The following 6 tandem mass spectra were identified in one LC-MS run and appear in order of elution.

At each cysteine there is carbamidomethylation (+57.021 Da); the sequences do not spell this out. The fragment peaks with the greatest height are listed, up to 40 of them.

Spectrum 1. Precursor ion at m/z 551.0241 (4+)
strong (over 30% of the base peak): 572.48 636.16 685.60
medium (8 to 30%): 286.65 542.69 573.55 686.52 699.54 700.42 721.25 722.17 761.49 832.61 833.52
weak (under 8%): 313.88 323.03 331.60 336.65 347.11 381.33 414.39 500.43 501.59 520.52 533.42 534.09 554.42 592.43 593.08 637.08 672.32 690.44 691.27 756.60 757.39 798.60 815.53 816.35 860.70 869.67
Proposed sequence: MRDESAAAVSARPTADPQTAR
Match probability: 99%
Alternatives: none
Modified residues: none
Bond coverage: 6 of 20
Organism: Methylorubrum extorquens
What each peak is: 572.48 (y5); 286.65 (y5^2); 592.43 (y11^2); 636.16 (y12^2 +S); 685.60 (y13^2 +V); 721.25 (y14^2 +A); 756.60 (y15^2 +A); 690.44 (b6); 761.49 (b7 +A); 381.33 (b7^2); 832.61 (b8 +A); 554.42 (y5-H2O); 573.55 (y5 isotope)

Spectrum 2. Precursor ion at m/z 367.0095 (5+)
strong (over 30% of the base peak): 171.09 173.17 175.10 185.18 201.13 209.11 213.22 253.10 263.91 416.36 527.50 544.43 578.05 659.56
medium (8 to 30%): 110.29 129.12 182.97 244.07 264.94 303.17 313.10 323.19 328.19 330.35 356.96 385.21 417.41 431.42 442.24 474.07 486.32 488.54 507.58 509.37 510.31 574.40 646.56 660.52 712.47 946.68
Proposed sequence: LVVLDHHASSIDQLKR
Match probability: 99%
Alternatives: none
Modified residues: none
Bond coverage: 11 of 15
What each peak is: 175.10 (y1 +R); 303.17 (y2 +K); 416.36 (y3 +L); 544.43 (y4 +Q); 659.56 (y5 +D); 946.68 (y8 +SSI); 474.07 (y8^2); 509.37 (y9^2 +A); 578.05 (y10^2 +H); 646.56 (y11^2 +H); 431.42 (y11^3); 507.58 (y13^3 +LD); 213.22 (b2 +LV); 185.18 (a2); 330.35 (y5^2 or b6-H2O^2); 417.41 (y3 isotope); 660.52 (y5 isotope)

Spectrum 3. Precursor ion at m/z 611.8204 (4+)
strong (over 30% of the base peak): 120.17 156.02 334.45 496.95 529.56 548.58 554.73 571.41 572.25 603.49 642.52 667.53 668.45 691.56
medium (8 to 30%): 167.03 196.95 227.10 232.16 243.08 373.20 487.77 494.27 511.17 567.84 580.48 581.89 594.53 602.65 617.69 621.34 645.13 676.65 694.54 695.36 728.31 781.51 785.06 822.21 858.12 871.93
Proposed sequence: QMIFGGPTSHILSHATVPVLMAH
Match probability: 90%
Alternatives: none
Modified residues: none
Bond coverage: 5 of 22
Organism: Methylorubrum extorquens
What each peak is: 156.02 (y1 +H); 227.10 (y2 +A); 667.53 (y6); 334.45 (y6^2); 581.89 (y11^2); 691.56 (y20^3); 373.20 (b3 +QMI); 243.08 (b2-NH3); 232.16 (a2); 120.17 (F immonium); 668.45 (y6 isotope)

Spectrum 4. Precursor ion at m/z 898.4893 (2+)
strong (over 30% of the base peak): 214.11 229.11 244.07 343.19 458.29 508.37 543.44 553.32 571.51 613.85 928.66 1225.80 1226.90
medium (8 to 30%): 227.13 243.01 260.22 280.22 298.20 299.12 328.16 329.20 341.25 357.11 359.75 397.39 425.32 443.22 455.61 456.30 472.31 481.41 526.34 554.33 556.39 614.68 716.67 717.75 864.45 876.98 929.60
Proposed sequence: IDVNEPSIPDTIEILK
Match probability: 90%
Alternatives: none
Modified residues: none
Bond coverage: 6 of 15
Organism: Methylorubrum extorquens
What each peak is: 260.22 (y2 +LK); 716.67 (y6); 928.66 (y8 +PD); 1225.80 (y11 +PSI); 613.85 (y11^2); 229.11 (b2 +ID); 328.16 (b3 +V); 571.51 (b5 +NE); 425.32 (b4-NH3); 553.32 (b5-H2O); 543.44 (a5); 929.60 (y8 isotope); 1226.90 (y11 isotope)

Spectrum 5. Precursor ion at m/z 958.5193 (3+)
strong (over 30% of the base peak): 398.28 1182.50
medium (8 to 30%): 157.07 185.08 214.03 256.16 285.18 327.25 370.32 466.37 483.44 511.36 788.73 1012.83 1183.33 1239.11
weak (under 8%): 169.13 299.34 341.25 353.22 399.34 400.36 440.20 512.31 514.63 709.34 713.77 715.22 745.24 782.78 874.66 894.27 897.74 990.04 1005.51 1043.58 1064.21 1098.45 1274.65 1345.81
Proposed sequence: AIAAALPATAQTLLVDTYLTDREAASAR
Match probability: 90%
Alternatives: none
Modified residues: none
Bond coverage: 6 of 27
What each peak is: 897.74 (y16^2); 1182.50 (y22^2); 788.73 (y22^3); 1239.11 (y23^2 +L); 1274.65 (y24^2 +A); 185.08 (b2 +AI); 256.16 (b3 +A); 327.25 (b4 +A); 398.28 (b5 +A); 511.36 (b6 +L); 370.32 (a5); 483.44 (a6); 157.07 (a2 or y1-H2O); 399.34 (b5 isotope); 512.31 (b6 isotope)

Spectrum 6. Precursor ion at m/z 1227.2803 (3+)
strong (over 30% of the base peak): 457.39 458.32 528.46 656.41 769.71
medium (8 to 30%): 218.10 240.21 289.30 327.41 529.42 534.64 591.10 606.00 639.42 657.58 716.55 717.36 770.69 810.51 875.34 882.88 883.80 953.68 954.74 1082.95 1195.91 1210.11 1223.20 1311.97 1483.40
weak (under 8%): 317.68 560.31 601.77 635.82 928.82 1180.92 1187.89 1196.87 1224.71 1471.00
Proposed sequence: DGSKLSQPLNSALIADDEEDADEALEAIIQAPAAAK
Match probability: 90%
Alternatives: none
Modified residues: none
Bond coverage: 11 of 35
What each peak is: 218.10 (y2 +AK); 289.30 (y3 +A); 457.39 (y5 +PA); 528.46 (y6 +A); 656.41 (y7 +Q); 769.71 (y8 +I); 882.88 (y9 +I); 953.68 (y10 +A); 1082.95 (y11 +E); 1195.91 (y12 +L); 716.55 (b7); 639.42 (y7-NH3); 1180.92 (b12-H2O); 591.10 (b12-H2O^2); 560.31 (a6); 1311.97 (b13 or y26-H2O^2); 458.32 (y5 isotope); 529.42 (y6 isotope); 657.58 (y7 isotope); 717.36 (b7 isotope); 883.80 (y9 isotope); 954.74 (y10 isotope); 1196.87 (y12 isotope)

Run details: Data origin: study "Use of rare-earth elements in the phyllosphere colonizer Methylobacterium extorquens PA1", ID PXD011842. The specimen is from Methylorubrum extorquens PA1. The peptides result from digestion with trypsin. The spectra come from Orbitrap Fusion, and fragmentation was by HCD. Fragments were measured at unit resolution, so match them within 0.5 m/z.